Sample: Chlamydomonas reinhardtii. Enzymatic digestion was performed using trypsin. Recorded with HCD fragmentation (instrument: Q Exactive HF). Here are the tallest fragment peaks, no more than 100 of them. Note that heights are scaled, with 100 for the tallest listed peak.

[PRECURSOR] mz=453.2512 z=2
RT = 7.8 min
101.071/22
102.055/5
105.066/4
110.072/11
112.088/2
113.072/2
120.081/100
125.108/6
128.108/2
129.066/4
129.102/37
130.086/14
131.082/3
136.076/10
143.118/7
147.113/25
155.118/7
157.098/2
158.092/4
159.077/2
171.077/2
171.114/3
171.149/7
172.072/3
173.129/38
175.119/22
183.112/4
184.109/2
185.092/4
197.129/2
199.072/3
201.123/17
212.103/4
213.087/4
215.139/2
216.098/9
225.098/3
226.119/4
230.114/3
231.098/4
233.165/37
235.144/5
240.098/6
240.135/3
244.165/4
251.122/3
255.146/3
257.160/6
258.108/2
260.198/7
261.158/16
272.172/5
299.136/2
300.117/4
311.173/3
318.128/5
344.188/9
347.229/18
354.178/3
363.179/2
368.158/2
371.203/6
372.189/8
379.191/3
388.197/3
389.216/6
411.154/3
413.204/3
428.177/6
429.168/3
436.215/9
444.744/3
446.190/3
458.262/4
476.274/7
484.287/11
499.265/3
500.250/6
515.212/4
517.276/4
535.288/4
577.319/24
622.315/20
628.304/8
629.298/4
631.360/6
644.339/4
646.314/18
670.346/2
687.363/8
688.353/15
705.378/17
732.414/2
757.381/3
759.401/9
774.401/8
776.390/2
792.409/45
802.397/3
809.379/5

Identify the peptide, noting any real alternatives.
1. LSQTESLK (0.99)

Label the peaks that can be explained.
{"101.07": "immonium Q", "102.06": "immonium E", "129.10": "y1-18", "130.09": "y1-17", "147.11": "y1", "173.13": "a2", "183.11": "b2-18", "201.12": "b2", "260.20": "y2", "300.12": "TES-18 internal", "311.17": "b3-18", "318.13": "TES internal", "344.19": "y6-18^2+", "347.23": "y3", "388.20": "y7-17^2+", "413.20": "b4-17", "446.19": "SQTE internal", "458.26": "y4-18", "476.27": "y4", "577.32": "y5", "687.36": "y6-18", "688.35": "y6-17", "705.38": "y6", "774.40": "y7-18", "792.41": "y7"}
Likely interfering peptide: FLEQQNK (2+, m/z 453.74): b2 261.16, y3 389.22, y4 517.28, y5 646.31, y6 759.40